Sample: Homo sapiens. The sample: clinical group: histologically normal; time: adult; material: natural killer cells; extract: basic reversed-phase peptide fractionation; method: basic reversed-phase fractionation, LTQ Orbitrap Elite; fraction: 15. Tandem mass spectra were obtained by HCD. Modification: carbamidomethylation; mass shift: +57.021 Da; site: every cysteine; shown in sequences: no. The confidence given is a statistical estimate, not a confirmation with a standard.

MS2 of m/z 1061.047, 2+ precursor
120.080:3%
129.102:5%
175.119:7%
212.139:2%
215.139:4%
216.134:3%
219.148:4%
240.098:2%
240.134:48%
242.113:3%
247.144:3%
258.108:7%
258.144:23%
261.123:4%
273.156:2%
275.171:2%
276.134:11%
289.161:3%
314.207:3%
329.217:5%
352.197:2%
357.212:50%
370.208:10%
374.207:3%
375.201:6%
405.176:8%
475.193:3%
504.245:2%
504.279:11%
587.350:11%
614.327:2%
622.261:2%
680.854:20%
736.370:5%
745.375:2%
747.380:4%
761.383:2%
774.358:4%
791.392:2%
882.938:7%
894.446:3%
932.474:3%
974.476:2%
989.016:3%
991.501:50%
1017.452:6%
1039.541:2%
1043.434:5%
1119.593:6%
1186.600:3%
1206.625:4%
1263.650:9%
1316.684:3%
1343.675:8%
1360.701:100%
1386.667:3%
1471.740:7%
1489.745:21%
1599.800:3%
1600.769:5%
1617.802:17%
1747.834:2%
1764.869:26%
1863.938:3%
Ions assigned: 175.119 y1, 587.350 y5, 747.380 y6, 894.446 y7, 991.501 y8, 1119.593 y9, 1206.625 y10, 1263.650 y11, 1360.701 y12, 680.854 y12 2+, 1489.745 y13, 745.375 y13 2+, 1617.802 y14, 1764.869 y15, 882.938 y15 2+, 1863.938 y16, 932.474 y16 2+, 989.016 y17 2+, 258.144 b2, 357.212 b3, 504.279 b4, 761.383 b6, 614.327 b11 2+, 974.476 y8-NH3, 1343.675 y12-NH3, 1471.740 y13-H2O, 736.370 y13-H2O 2+, 1599.800 y14-H2O, 1600.769 y14-NH3, 1747.834 y15-NH3, 240.134 b2-H2O, 329.217 a3, 215.139 int TI, 216.134 int SK, 219.148 int VF-CO, 240.098 int QE-H2O, 242.113 int PGS, 247.144 int VF, 258.108 int QE, 273.156 int GSK, 276.134 int FQ, 370.208 int PGSK, 375.201 int VFQ, 405.176 int FQE, 504.245 int VFQE, 120.080 imm(F)
Top candidate: [Carbamyl]-TIVFQEPGSKPFCPTTIR, probability 99%
Mods: carbamylation on the N-terminus
Calculated mass: 2120.0725 Da
From protein: Signal-induced proliferation-associated protein 1 (SIPA1, Q96FS4)
Taxon: Homo sapiens